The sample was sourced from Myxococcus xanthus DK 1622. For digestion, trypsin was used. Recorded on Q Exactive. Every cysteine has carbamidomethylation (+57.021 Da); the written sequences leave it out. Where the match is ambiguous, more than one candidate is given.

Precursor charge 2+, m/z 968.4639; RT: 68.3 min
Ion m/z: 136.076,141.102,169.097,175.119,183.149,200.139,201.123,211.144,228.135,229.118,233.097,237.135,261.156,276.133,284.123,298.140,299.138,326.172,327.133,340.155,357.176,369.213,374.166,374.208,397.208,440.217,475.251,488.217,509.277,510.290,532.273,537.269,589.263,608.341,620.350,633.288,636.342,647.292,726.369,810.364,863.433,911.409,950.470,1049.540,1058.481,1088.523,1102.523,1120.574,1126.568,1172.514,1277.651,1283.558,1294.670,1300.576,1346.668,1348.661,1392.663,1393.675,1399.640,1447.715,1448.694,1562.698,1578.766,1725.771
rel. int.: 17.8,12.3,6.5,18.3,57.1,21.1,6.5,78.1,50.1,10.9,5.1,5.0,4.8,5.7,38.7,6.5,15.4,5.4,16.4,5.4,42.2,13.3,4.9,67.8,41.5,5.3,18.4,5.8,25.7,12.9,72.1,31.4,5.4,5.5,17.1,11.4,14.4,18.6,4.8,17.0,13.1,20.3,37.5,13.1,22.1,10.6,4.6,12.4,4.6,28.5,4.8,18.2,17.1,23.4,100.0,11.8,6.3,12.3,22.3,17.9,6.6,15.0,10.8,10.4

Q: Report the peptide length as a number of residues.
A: Number of residues: 17.

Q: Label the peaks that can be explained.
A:
136.076: Y immonium
183.149: a2
200.139: internal-VQ-CO
211.144: b2
228.135: internal-VQ
299.138: internal-YY-CO
327.133: internal-YY
374.208: b3
440.217: internal-LYY
475.251: y5
509.277: a4
532.273: y6
537.269: b4
608.341: a5
636.342: b5
647.292: y7
810.364: y8
911.409: y9
1058.481: y10
1126.568: b9
1172.514: y11
1283.558: y12-NH3
1300.576: y12
1399.640: y13
1562.698: y14
1725.771: y15

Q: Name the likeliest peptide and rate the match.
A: PLYYVQNFTYDGPGSSK
Estimated confidence: 99%
Other contenders: none